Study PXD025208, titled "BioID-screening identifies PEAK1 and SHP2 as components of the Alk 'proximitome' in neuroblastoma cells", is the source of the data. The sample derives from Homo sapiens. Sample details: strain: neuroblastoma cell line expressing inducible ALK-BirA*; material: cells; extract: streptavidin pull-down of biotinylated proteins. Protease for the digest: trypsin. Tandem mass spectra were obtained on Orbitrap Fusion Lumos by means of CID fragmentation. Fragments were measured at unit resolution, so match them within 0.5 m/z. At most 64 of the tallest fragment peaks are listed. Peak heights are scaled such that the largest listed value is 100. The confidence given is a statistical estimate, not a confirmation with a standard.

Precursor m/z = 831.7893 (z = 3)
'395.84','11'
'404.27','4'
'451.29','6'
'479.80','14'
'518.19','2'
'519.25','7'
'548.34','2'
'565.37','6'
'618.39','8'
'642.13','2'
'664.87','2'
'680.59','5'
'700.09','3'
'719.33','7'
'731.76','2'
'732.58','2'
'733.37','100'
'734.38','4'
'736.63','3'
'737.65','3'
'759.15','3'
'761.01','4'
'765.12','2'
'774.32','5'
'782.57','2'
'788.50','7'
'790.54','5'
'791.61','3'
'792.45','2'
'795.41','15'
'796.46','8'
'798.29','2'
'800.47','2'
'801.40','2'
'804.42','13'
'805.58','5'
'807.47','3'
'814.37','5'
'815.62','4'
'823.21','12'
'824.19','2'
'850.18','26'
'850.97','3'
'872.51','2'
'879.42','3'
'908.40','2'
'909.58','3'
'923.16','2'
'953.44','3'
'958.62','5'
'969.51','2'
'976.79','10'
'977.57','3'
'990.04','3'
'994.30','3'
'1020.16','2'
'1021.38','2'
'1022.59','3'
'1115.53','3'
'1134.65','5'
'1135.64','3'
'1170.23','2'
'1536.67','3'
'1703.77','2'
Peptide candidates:
#1 LDVTLGPVPEIGGSEAPAPQNK[TMTpro] (90%)
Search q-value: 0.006
From protein: Probable rRNA-processing protein EBP2 (EBNA1BP2, Q99848)
Taxon: Homo sapiens
Precursor neutral mass: 2492.346 Da
Explained peaks: 395.84 is y4++, 451.29 is y1+, 479.80 is y6++, 548.34 is y2-NH3+, 565.37 is y2+, 680.59 is y11++, 733.37 is b15++, 790.54 is y4+, 791.61 is y4+ isotope, 795.41 is b8+, 796.46 is b8+ isotope, 801.40 is y13++, 850.18 is y14++, 958.62 is y6+, 976.79 is y17++, 1134.65 is b11+, 1135.64 is b11+ isotope